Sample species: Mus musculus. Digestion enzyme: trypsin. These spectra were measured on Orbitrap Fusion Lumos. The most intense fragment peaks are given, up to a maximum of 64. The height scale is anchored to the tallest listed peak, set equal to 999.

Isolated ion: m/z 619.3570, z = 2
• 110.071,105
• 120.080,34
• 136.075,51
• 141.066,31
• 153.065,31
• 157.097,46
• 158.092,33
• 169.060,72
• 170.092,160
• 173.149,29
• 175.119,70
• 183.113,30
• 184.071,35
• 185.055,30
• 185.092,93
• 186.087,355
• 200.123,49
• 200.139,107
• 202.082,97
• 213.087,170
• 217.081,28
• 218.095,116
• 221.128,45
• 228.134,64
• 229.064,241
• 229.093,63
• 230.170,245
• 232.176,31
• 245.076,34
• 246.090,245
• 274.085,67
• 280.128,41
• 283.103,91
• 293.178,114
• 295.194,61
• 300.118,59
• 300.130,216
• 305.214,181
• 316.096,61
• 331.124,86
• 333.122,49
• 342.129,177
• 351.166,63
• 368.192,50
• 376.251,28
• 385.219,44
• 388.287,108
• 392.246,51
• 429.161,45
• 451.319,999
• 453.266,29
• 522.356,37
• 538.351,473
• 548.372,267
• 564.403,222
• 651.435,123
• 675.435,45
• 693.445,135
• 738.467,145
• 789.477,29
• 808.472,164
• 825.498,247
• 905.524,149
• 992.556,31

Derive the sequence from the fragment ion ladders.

Neutral precursor mass: 1236.699 Da, from m/z 619.3570 at charge 2+.

Starting from water plus a proton (19.018), the y series reads from the C-terminus:
y1 451.319: +432.301 = K(+304.21)
y2 538.351: +87.032 = S
y3 651.435: +113.084 = L/I
y4 738.467: +87.032 = S
y5 825.498: +87.031 = S
Beyond the last y ion, up to the whole peptide (MH+): 412.21 = a gap (residues unknown)

With a proton (1.007) as the starting point, the b ladder from the N-terminus reads:
b2 186.087: +185.080 = a mass that would fit A + N, or G + Q
b3 300.130: +114.043 = N

b 300.130 plus y 825.498 differs from the neutral mass plus two protons by 113.09 = L/I

Result: [gap 185.080]NLSSLSK[+304.2071], incomplete where a mass is shown. I and L are not distinguished.

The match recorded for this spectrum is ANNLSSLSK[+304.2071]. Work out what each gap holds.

Gap 185.080 -> AN (185.080)
Calculated mass 1236.700 Da; observed 1236.699 Da.

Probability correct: 99%
Annotated peaks:
451.319 → y1
538.351 → y2
651.435 → y3
738.467 → y4
825.498 → y5
186.087 → b2
300.130 → b3
808.472 → y5-NH3
169.060 → b2-NH3
283.103 → b3-NH3
158.092 → a2
305.214 → tag ion